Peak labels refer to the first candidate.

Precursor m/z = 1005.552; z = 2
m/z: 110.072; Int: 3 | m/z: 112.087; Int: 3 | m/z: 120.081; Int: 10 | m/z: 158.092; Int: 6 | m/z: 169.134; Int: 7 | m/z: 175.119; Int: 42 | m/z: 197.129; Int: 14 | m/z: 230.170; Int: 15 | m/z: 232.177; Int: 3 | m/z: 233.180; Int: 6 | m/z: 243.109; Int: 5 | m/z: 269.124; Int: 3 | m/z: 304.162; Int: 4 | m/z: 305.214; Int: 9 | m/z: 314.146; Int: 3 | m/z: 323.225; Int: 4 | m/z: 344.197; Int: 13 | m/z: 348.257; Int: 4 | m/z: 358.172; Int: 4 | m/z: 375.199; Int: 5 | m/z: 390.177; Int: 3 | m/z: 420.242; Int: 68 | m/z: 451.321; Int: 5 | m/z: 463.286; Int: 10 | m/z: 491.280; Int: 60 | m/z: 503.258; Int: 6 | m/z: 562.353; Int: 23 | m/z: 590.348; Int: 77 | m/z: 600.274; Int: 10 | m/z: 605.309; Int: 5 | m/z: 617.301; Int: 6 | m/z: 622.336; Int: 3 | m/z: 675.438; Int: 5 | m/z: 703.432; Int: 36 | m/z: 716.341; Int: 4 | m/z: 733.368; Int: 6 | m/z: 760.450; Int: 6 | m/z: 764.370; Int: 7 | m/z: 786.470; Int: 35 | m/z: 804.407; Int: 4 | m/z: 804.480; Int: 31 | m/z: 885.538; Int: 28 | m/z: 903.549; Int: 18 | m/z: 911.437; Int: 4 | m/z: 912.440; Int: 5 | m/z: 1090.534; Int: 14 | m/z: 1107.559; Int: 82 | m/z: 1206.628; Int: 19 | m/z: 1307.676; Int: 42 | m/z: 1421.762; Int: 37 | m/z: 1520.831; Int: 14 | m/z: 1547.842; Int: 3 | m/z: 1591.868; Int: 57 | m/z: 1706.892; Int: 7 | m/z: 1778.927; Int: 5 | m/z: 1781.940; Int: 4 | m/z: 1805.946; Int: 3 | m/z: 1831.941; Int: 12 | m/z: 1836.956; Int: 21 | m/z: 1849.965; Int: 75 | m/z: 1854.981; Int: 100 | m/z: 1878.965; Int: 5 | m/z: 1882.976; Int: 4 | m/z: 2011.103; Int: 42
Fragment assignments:
112.087: immonium R-NH3
120.081: immonium F
158.092: y1-NH3
169.134: internal-VP-CO
175.119: y1
197.129: internal-VP
243.109: internal-NQ
304.162: y2
305.214: whole tag
314.146: internal-NQA
344.197: internal-PVF
358.172: y3-NH3
375.199: y3
390.177: internal-FNQ
420.242: b1
463.286: a2
491.280: b2
503.258: y4
562.353: a3
590.348: b3
600.274: y5-NH3
605.309: internal-PVFFN
617.301: y5
675.438: a4
703.432: b4
733.368: internal-PVFFNQ
764.370: y6
786.470: b5-H2O
804.480: b5
885.538: b6-H2O
903.549: b6
911.437: y7
1090.534: y9-NH3
1107.559: y9
1206.628: y10
1307.676: y11
Possible peptides:
  (+304.21)-DAVITVPVFFNQAER 0.99
Theoretical neutral mass: 2009.0907 Da; Explained intensity: 61%; Cleavages seen: 13 of 14; Source protein: Hypoxia up-regulated protein 1 (HYOU1, Q9Y4L1); Protein positions: 171-185; Species: Homo sapiens; Residues the ladder does not order: P7-V8

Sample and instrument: The sample was taken from Homo sapiens. Cleavage enzyme: trypsin. The data come from Q Exactive HF-X. The software merged each recognised isotope cluster into one peak at charge 1.